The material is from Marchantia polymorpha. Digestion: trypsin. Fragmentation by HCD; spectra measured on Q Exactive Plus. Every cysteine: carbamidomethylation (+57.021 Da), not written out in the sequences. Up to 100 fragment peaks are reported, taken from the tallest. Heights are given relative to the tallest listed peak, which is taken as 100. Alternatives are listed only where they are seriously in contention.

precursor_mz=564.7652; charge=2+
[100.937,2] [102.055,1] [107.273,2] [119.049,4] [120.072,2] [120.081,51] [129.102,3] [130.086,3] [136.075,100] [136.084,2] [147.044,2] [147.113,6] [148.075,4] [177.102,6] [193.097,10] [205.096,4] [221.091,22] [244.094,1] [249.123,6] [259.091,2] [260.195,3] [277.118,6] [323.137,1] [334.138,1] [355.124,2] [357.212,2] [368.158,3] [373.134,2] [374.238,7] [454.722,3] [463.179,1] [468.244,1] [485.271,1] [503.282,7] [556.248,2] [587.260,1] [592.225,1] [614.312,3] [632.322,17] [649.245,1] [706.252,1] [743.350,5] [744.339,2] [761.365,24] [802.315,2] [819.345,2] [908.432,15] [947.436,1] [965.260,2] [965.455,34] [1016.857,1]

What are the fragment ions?
147.113 -> y1, 260.195 -> y2, 374.238 -> y3, 503.282 -> y4, 632.322 -> y5, 761.365 -> y6, 908.432 -> y7, 454.722 -> y7 2+, 965.455 -> y8, 221.091 -> b2, 368.158 -> b3, 129.102 -> y1-H2O, 130.086 -> y1-NH3, 357.212 -> y3-NH3, 485.271 -> y4-H2O, 614.312 -> y5-H2O, 743.350 -> y6-H2O, 744.339 -> y6-NH3, 947.436 -> y8-H2O, 193.097 -> a2, 556.248 -> prec-NH3 2+, 177.102 -> internal-GF-CO, 205.096 -> internal-GF, 244.094 -> internal-EN, 249.123 -> internal-FE-CO, 259.091 -> internal-EE, 277.118 -> internal-FE, 334.138 -> internal-GFE, 355.124 -> internal-EEN-H2O, 373.134 -> internal-EEN, 463.179 -> internal-GFEE, 102.055 -> imm. E, 120.081 -> imm. F, 136.075 -> imm. Y

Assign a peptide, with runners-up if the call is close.
YGFEEENIK
Match probability: 0.99
Alternatives: none close